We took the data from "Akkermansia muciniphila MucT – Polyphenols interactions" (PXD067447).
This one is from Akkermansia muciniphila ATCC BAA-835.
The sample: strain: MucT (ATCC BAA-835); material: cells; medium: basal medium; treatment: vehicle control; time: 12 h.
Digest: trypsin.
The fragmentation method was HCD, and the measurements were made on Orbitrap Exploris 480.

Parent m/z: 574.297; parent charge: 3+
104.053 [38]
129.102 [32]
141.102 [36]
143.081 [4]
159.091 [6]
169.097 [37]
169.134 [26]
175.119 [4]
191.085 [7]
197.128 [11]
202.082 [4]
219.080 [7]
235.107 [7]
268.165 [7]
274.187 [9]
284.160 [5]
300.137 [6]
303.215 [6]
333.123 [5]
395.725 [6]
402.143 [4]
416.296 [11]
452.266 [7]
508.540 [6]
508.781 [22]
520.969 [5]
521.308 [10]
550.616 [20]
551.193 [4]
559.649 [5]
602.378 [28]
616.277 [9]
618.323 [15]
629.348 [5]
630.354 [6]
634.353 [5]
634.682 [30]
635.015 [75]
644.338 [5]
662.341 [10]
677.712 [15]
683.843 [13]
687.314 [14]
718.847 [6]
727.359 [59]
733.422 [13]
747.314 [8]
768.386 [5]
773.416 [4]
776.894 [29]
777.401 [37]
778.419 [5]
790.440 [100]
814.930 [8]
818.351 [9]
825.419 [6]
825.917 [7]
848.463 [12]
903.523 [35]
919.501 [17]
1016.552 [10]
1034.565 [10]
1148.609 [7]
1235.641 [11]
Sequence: APVSMSNMLGMWLRK
Confidence: very strong, 99%
Modified residues: none
Formula: C75H125N21O19S3
Cleavages seen: 13 of 14
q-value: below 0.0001
From protein: Flotillin-like protein FloA (floA, B2UQ16)
Residues: 49-63
Taxon: Akkermansia muciniphila
Precursor neutral mass: 1719.869 Da
Order not fixed by the main ion series: R14-K15
Assignments: 790.44 y6 | 727.36 y12++ | 104.05 imm M | 777.40 y13++ M+1 | 169.10 b2 | 141.10 a2 | 903.52 y7 | 129.10 y1-H2O | 776.89 y13++ | 602.38 y4 | 169.13 internal PV-CO | 550.62 y14+++ | 618.32 y10++ | 687.31 b7 | 683.84 y11++ | 733.42 y5 | 197.13 internal PV | 416.30 y3 | 1235.64 y10 | 1034.57 y8 | 818.35 b8 | 616.28 internal PVSMSN | 191.09 internal SM-CO | 452.27 y7++ | 1148.61 y9 | 268.17 b3 | 219.08 internal SM | 825.92 y14++ M+1 | 718.85 y12-NH3++ | 303.22 y2 | 825.42 y14++ | 395.73 y6++ | 159.09 imm W | 333.12 internal MSN | 768.39 y13-NH3++ | 284.16 internal PVS | 773.42 y6-NH3 | 202.08 internal SN